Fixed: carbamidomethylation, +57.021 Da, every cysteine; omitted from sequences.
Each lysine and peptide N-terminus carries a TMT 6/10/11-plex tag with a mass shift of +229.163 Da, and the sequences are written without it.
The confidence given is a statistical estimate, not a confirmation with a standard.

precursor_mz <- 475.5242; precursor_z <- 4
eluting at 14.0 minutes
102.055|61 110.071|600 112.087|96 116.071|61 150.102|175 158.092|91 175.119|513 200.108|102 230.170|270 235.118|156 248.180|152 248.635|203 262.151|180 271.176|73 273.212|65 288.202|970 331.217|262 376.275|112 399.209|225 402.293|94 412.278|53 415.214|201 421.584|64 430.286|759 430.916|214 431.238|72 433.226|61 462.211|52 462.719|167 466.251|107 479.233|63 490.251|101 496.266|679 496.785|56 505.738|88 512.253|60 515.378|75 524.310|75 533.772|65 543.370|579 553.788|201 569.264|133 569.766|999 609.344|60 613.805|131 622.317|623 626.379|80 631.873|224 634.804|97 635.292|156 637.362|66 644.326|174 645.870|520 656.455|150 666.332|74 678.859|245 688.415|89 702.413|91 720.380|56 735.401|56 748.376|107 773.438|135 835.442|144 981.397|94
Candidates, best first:
1) TVIIHDRPEIPHSR 99%
Mods: only the fixed ones
Precursor mass error: -0.6 ppm
Intensity explained: 62%
From protein: SAFB-like transcription modulator (SLTM, A0A8V0ZSL6)
Protein positions: 859-872
Residues whose order the peaks leave open: D6-R7, P8-E9
Ion assignments:
E immonium 102.055
H immonium 110.071
R-17 immonium 112.087
y1-17 158.092
y1 175.119
y3(2+) 200.108
intact tag 230.170
int(PH) 235.118
y4(2+) 248.635
y2 262.151
b1 331.217
y3 399.209
a2 402.293
b2-18 412.278
y10(3+) 415.214
b2 430.286
b9(3+) 430.916
y4-17 479.233
y4 496.266
a3 515.378
b7-17(2+) 524.310
b3 543.370
y9(2+) 553.788
y5 609.344
y10-17(2+) 613.805
y10(2+) 622.317
b9-17(2+) 637.362
b9(2+) 645.870
b4 656.455
y11(2+) 678.859
b10(2+) 702.413
y6-18 720.380
y12(2+) 735.401
y7 835.442

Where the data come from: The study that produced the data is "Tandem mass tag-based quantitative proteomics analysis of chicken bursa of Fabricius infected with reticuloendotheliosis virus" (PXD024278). The sample under study is from Gallus gallus. Recorded for this sample: strain: specific-pathogen-free chicken; material: bursa of Fabricius; fraction: 5. The digestion used trypsin. For these measurements the instrument was Q Exactive Plus and fragmentation was done by HCD.